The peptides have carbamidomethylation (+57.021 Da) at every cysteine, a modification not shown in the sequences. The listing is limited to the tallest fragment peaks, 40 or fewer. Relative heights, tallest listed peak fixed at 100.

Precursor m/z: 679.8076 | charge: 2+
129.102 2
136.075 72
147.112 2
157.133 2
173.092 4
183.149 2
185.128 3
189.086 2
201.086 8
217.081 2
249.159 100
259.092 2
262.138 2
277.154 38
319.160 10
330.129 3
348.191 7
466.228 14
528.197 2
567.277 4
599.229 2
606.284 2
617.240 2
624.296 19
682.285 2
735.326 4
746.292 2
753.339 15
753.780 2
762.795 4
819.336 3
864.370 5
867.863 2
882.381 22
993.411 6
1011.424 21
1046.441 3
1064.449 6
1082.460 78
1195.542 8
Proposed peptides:
1. YLAEEEGTFGDK (confidence 0.99)
Modifications: none; Calculated monoisotopic mass: 1357.6038 Da; Precursor mass error: -2.3 ppm; Share of listed intensity explained: 93%; Stretches of unproven order: none
Fragment annotation: 249.159 is a2 | 1082.460 is y10 | 136.075 is immonium Y | 277.154 is b2 | 882.381 is y8 | 1011.424 is y9 | 624.296 is y6 | 753.339 is y7 | 466.228 is y4 | 319.160 is y3 | 1195.542 is y11 | 201.086 is internal AE | 348.191 is b3 | 993.411 is y9-18 | 1064.449 is y10-18 | 864.370 is y8-18 | 567.277 is y5 | 173.092 is internal AE-28 | 330.129 is internal AEE | 185.128 is internal LA | 147.112 is y1 | 262.138 is y2 | 157.133 is internal LA-28 | 129.102 is y1-18 | 259.092 is internal EE

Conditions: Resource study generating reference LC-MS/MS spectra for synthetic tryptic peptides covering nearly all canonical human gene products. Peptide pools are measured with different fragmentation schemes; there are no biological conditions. Sample details: run type: standard. Fragmentation | HCD. Source: synthetic peptides.